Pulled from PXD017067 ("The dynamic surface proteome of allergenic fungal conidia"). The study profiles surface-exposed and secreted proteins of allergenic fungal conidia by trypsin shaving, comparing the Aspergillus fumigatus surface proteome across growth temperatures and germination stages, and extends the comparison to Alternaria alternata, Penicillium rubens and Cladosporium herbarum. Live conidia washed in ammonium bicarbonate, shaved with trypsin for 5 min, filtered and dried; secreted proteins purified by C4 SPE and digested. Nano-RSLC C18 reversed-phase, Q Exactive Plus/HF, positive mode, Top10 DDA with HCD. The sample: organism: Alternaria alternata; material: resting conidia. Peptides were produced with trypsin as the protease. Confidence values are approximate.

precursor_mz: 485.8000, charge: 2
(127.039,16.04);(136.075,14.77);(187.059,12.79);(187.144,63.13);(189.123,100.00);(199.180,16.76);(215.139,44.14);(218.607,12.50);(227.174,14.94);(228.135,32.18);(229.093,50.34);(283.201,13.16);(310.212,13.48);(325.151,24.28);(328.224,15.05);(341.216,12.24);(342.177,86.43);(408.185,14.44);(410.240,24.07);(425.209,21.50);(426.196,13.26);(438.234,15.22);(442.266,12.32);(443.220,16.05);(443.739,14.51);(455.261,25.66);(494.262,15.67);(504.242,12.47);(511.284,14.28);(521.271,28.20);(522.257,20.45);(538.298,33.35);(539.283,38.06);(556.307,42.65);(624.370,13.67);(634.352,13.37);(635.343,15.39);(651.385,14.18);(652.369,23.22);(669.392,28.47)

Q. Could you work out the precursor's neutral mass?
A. First m/z − 1.00728, then × 2: 969.585 Da.

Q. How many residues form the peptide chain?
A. Residues: 9.

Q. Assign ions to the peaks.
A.
  189.123 y2
  215.139 b2
  328.224 b3
  442.266 b4
  556.307 b5
  669.392 b6
  310.212 b3-H2O
  538.298 b5-H2O
  539.283 b5-NH3
  651.385 b6-H2O
  652.369 b6-NH3
  187.144 a2
  199.180 int LI-CO
  227.174 int LI
  228.135 int IN
  229.093 int NN
  341.216 int LIN
  342.177 int INN
  455.261 int LINN

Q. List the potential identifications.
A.
1. TLINNLIIG - high, 99%

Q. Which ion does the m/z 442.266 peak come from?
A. At m/z 442.266: b4, corresponding to the first 4 residues (TLIN), charge 1+.

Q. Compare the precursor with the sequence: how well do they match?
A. Calculated m/z 485.8002 implies an error of -0.4 ppm.